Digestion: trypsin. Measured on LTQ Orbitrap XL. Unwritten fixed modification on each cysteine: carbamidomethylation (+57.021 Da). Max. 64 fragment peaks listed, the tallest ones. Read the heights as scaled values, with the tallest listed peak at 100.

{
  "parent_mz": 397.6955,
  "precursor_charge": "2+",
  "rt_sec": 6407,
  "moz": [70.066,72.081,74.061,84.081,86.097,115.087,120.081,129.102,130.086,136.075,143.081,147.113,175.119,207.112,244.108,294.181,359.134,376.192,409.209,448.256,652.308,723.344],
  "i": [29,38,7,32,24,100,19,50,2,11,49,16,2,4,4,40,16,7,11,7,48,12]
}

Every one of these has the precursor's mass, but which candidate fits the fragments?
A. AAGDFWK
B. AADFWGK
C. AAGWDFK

Option C, AAGWDFK.

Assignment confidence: 99%
Peak annotations:
mz,ion
84.081,K-NH3 immonium
115.087,a2
120.081,F immonium
129.102,y1-H2O
130.086,y1-NH3
143.081,b2
147.113,y1
244.108,internal-GW
294.181,y2
359.134,internal-GWD
409.209,y3
652.308,y5
723.344,y6